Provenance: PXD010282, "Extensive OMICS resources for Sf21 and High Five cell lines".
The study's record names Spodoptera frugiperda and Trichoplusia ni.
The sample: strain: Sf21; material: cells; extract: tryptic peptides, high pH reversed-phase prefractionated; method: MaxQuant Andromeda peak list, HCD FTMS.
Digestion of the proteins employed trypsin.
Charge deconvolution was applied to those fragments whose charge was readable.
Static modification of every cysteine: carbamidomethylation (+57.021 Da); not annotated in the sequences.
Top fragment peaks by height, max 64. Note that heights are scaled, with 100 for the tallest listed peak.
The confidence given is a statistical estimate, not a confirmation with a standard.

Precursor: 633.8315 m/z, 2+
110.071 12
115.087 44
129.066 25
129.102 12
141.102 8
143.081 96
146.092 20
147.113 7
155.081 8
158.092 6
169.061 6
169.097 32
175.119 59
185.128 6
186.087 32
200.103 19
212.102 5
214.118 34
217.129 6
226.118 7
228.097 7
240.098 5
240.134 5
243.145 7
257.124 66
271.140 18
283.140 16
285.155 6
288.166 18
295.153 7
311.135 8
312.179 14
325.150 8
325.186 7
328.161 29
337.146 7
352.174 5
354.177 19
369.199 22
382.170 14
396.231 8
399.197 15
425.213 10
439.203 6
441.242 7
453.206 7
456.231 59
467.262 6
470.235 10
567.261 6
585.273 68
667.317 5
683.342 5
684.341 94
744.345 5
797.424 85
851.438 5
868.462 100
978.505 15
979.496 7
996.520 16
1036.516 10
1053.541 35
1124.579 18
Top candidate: AAAGQALVESGHR
Est. probability: 0.99
Elemental formula: C52H87N19O18
Precursor mass error: +0.6 ppm
Matched intensity: 81%
Backbone bonds with an ion: 11 of 12
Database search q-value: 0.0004
Protein match: Spectrin alpha chain isoform X1 (LOC118262349, A0A9R0DVP7)
Taxon: Spodoptera frugiperda
Neutral mass: 1265.648 Da
Matched peaks:
110.07 imm H
115.09 a2
129.07 internal AG
143.08 b2
158.09 y1-NH3
175.12 y1
185.13 internal AL
186.09 internal GQ
200.10 internal QA
214.12 b3
243.15 a4
257.12 internal AGQ
271.14 b4
295.15 y2-NH3
312.18 y2
328.16 internal AAGQ
352.17 y3-NH3
369.20 y3
382.17 b5-NH3
399.20 b5
439.20 y4-NH3
453.21 b6-NH3
456.23 y4
470.24 b6
567.26 y5-H2O
585.27 y5
667.32 y6-NH3
684.34 y6
797.42 y7
851.44 y8-NH3
868.46 y8
978.51 y9-H2O
979.50 y9-NH3
996.52 y9
1036.52 y10-NH3
1053.54 y10
1124.58 y11